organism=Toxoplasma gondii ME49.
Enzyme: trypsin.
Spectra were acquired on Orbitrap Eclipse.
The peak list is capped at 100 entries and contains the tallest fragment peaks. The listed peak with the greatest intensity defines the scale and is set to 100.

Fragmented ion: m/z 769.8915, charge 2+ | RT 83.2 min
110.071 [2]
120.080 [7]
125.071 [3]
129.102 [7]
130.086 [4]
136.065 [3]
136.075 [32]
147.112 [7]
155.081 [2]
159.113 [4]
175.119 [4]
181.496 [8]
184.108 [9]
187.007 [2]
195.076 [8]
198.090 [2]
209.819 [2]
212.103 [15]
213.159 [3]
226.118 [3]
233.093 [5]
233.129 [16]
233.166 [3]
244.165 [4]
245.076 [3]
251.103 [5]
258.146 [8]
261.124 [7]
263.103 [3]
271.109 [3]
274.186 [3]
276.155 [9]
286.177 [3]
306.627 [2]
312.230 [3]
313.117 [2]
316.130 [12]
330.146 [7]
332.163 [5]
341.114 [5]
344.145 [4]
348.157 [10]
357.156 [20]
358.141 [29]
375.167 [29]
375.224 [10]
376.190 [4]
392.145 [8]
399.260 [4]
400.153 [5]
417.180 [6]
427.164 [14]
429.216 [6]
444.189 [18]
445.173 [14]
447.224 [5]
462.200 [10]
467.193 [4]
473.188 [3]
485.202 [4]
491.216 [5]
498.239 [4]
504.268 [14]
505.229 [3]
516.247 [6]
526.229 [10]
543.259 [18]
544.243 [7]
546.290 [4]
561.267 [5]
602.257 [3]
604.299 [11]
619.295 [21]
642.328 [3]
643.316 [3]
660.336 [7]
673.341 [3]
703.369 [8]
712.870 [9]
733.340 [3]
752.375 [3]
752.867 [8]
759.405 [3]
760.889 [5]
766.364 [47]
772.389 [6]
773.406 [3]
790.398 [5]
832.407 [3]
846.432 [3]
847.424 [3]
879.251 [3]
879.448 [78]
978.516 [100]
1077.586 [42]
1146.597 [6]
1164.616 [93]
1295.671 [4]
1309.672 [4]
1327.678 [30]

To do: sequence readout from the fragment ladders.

With m/z 769.8915 and charge 2+, the precursor has a neutral mass of 1537.768 Da.

y-ion ladder, read starting at the C-terminus, from H2O plus a proton (19.018):
y1 147.112: +128.094 = K
y2 276.155: +129.043 = E
y3 375.224: +99.069 = V
y4 504.268: +129.044 = E
y5 619.295: +115.027 = D
y6 766.364: +147.069 = F
y7 879.448: +113.084 = L/I
y8 978.516: +99.068 = V
y9 1077.586: +99.070 = V
y10 1164.616: +87.030 = S
y11 1327.678: +163.062 = Y
What remains between the final y ion and the whole peptide (MH+)? 211.10 = a gap that may be N + P (this step gives no order)

The b series goes from the N-terminus, and its starting value is a proton (1.007):
b2 212.103: +211.096 = a gap that may be N + P (this step gives no order)
b3 375.167: +163.064 = Y
b4 462.200: +87.033 = S
b5 561.267: +99.067 = V
b6 660.336: +99.069 = V

Reading, N- to C-terminus: <211.096>YSVVLFDEVEK (unresolved stretches are given as masses). L is written for L/I.

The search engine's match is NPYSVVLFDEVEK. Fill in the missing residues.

- NP: calculated 211.096, observed 211.096
The whole peptide comes to 1537.766 Da, against 1537.768 measured.

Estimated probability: 99%
Identified fragments: {"120.080": "imm(F)", "129.102": "y1-H2O+", "130.086": "y1-NH3+", "136.075": "imm(Y)", "147.112": "y1+", "184.108": "a2+", "195.076": "b2-NH3+", "212.103": "b2+", "213.159": "int. VL", "233.093": "int. YS-H2O", "233.129": "int. PY-CO", "245.076": "int. DE", "251.103": "int. YS", "258.146": "y2-H2O+", "261.124": "int. PY", "263.103": "int. FD", "276.155": "y2+", "286.177": "int. SVV", "312.230": "int. VVL", "330.146": "int. PYS-H2O", "344.145": "int. DEV", "348.157": "int. PYS", "357.156": "b3-H2O+", "358.141": "b3-NH3+", "375.167": "b3+", "375.224": "y3+", "376.190": "int. LFD", "392.145": "int. FDE", "399.260": "int. SVVL", "444.189": "b4-H2O+", "445.173": "b4-NH3+", "447.224": "int. PYSV", "462.200": "b4+", "473.188": "int. DEVE", "491.216": "int. FDEV", "504.268": "y4+", "505.229": "int. LFDE", "543.259": "b5-H2O+", "544.243": "b5-NH3+", "546.290": "int. PYSVV", "561.267": "b5+", "619.295": "y5+", "642.328": "b6-H2O+", "660.336": "b6+", "712.870": "y12++", "760.889": "p-H2O++", "766.364": "y6+", "879.448": "y7+", "978.516": "y8+", "1077.586": "y9+", "1146.597": "y10-H2O+", "1164.616": "y10+", "1309.672": "y11-H2O+", "1327.678": "y11+"}